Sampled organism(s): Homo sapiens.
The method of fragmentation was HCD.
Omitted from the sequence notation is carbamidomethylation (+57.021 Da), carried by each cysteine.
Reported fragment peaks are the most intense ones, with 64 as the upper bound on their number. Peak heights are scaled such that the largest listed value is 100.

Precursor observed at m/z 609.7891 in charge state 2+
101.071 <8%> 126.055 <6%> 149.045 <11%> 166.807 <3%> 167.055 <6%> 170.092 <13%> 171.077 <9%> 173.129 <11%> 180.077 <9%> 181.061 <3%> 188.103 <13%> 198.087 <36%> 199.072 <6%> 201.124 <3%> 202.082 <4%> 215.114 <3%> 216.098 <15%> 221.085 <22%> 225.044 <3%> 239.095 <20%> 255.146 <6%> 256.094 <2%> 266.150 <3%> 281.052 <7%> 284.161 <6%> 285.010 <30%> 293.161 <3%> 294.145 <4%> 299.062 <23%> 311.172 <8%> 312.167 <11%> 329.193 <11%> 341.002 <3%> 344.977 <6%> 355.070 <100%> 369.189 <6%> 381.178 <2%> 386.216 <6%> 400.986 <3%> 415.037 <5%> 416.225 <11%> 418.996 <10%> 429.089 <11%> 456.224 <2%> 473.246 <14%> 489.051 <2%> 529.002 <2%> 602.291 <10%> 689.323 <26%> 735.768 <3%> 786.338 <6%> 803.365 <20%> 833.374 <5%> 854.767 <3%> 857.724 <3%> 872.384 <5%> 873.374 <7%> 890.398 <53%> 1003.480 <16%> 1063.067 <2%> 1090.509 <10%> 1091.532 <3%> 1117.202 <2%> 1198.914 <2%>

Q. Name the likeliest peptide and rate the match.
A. QSISNSESGPRG (confidence 0.99)

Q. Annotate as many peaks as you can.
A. {"101.071": "a1", "173.129": "SI-CO internal", "188.103": "a2", "198.087": "b2-H2O", "199.072": "b2-NH3", "201.124": "SI internal", "202.082": "SN internal", "215.114": "y2-NH3", "216.098": "b2", "311.172": "b3-H2O", "312.167": "y3-NH3", "329.193": "y3", "369.189": "y4-NH3", "386.216": "y4", "456.224": "y5-NH3", "473.246": "y5", "602.291": "y6", "689.323": "y7", "786.338": "y8-NH3", "803.365": "y8", "833.374": "b8", "872.384": "b9-H2O", "1003.480": "y10", "1090.509": "y11"}

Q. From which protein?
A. NADPH oxidase 2 (CYBB, P04839), residues 549 to 560.